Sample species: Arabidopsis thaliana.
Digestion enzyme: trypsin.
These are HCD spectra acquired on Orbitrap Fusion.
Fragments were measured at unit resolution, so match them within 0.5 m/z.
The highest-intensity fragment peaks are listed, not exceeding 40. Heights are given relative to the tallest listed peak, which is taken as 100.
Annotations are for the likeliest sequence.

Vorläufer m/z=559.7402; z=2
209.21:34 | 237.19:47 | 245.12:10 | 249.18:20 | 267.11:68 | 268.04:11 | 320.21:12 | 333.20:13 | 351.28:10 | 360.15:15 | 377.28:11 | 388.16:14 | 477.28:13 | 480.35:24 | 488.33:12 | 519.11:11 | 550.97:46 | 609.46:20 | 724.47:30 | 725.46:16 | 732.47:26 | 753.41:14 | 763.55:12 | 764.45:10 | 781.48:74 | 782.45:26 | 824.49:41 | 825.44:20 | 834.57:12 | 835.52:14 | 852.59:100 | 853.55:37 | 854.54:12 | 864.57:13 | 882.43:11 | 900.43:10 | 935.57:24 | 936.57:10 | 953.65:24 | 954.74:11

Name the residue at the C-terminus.
Phenylalanine, F.

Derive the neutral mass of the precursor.
Taking the proton mass 1.00728 off the m/z and then multiplying by 2 gives 1117.466 Da.

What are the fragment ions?
209.21 a2, 237.19 b2, 267.11 y2, 333.20 b3-H2O, 351.28 b3, 377.28 y4-H2O, 480.35 b4, 550.97 precursor-H2O^2, 609.46 b5, 724.47 b6, 725.46 b6 13C, 763.55 b7-H2O, 781.48 b7, 782.45 b7 13C, 834.57 b8-H2O, 835.52 b8-NH3, 852.59 b8, 853.55 b8 13C, 864.57 y8-H2O, 882.43 y8, 935.57 b9-H2O, 953.65 b9, 954.74 b9 13C

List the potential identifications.
HVNEEDGATF
Estimated probability: 0.99

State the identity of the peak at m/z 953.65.
m/z 953.65: b9, the first 9 residues (HVNEEDGAT), charge 1+.